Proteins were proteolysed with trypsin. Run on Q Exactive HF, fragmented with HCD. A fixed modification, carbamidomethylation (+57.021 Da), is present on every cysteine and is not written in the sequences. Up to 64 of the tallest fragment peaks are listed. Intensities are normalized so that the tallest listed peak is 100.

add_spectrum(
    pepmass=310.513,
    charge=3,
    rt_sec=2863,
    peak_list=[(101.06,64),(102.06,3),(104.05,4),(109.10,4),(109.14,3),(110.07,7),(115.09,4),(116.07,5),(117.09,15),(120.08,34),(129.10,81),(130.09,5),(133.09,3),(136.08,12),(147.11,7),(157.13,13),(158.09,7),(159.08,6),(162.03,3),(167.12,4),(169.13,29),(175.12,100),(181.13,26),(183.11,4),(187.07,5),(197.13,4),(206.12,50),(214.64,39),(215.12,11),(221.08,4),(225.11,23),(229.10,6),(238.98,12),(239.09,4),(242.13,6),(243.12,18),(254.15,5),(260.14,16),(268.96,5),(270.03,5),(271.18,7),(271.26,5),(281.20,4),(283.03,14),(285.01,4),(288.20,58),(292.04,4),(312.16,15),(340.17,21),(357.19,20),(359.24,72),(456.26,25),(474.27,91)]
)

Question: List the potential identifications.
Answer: {"KMPVDAIR": "firm"}

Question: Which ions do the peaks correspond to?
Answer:
Imm-M	104.05
y1-NH3	158.09
int(DA-CO)	159.08
int(PV-CO)	169.13
y1	175.12
int(DA)	187.07
int(PV)	197.13
int(MP)	229.10
b2-H2O	242.13
b2-NH3	243.12
b2	260.14
y2-NH3	271.18
y2	288.20
int(PVD)	312.16
b3-NH3	340.17
b3	357.19
y3	359.24
b4	456.26
y4	474.27

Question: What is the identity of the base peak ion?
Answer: At m/z 175.12 the ion is y1, which denotes the last residue (R), charge 1+.

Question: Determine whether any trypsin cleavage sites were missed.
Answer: Yes, 1: after K1.

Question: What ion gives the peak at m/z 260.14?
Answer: The signal at m/z 260.14 corresponds to b2, namely the first 2 residues (KM), charge 1+.